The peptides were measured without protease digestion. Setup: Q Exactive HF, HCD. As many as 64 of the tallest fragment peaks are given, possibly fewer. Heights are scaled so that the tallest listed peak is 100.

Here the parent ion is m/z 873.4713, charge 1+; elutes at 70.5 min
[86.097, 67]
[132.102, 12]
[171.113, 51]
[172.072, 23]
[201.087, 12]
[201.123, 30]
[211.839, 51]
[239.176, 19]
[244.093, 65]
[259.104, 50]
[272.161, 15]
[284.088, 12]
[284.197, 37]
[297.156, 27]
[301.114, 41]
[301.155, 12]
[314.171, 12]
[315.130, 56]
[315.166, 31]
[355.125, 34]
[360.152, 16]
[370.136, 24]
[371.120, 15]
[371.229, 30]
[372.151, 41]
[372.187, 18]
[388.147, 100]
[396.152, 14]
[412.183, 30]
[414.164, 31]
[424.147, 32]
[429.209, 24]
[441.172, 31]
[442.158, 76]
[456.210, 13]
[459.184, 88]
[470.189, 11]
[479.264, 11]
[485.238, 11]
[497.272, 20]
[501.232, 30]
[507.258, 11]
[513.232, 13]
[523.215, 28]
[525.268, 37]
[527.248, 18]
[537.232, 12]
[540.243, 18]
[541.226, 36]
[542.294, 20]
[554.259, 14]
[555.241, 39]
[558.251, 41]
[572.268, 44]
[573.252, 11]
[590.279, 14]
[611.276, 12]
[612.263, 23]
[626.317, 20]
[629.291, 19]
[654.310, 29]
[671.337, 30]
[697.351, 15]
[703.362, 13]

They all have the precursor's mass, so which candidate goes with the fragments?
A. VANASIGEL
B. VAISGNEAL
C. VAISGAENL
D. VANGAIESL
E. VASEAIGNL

The answer is B, VAISGNEAL. Matched fragment ions of the b and y series: 3 for A, 8 for B, 6 for C, 3 for D and 3 for E.

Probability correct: 0.99
Interpreted peaks:
| m/z | ion |
|---|---|
| 86.097 | imm. L/I |
| 132.102 | y1 |
| 171.113 | b2 |
| 259.104 | int(SGN) |
| 272.161 | int(AIS) |
| 284.197 | b3 |
| 301.114 | int(GNE) |
| 314.171 | y3-H2O |
| 315.130 | int(NEA) |
| 371.229 | b4 |
| 372.151 | int(GNEA) |
| 372.187 | int(ISGN) |
| 388.147 | int(SGNE) |
| 485.238 | y5-H2O |
| 525.268 | b6-NH3 |
| 542.294 | b6 |
| 572.268 | y6-H2O |
| 573.252 | y6-NH3 |
| 590.279 | y6 |
| 654.310 | b7-NH3 |
| 671.337 | b7 |
| 703.362 | y7 |